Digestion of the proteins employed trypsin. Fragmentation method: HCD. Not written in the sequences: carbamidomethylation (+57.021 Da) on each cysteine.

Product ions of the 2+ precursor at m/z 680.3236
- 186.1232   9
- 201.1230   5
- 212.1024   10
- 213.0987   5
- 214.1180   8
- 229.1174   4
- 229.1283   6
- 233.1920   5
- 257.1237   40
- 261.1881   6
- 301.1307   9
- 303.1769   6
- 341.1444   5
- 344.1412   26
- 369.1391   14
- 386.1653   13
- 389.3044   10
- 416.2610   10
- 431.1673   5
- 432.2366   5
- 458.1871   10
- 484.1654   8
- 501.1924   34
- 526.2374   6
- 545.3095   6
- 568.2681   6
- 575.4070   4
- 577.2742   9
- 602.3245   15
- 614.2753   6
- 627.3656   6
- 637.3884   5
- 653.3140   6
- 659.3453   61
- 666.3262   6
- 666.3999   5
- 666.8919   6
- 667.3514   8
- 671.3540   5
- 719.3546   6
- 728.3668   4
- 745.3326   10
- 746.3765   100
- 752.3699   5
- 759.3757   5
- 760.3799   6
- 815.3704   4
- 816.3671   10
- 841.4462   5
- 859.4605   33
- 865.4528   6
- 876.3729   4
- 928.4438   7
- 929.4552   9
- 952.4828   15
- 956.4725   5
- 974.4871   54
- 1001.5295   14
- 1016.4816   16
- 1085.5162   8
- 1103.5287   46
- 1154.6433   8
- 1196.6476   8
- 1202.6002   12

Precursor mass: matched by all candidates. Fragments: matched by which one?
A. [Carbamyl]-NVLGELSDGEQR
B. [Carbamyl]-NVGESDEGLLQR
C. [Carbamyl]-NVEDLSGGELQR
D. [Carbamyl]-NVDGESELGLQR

Candidate C. Per candidate, the matched b and y ions number 5 for A, 5 for B, 13 for C and 5 for D.

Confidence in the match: confident
Labelled peaks: 746.3765 -> y7+, 659.3453 -> y6+, 974.4871 -> y9+, 1103.5287 -> y10+, 257.1237 -> b2+, 501.1924 -> b4+, 859.4605 -> y8+, 344.1412 -> internal VED, 602.3245 -> y5+, 369.1391 -> b3-NH3+, 386.1653 -> b3+, 1202.6002 -> y11+, 416.2610 -> y3+, 484.1654 -> b4-NH3+, 1085.5162 -> y10-H2O+, 229.1283 -> a2+, 614.2753 -> b5+, 303.1769 -> y2+, 841.4462 -> y8-H2O+, 956.4725 -> y9-H2O+, 201.1230 -> internal LS, 229.1174 -> internal VE, 728.3668 -> y7-H2O+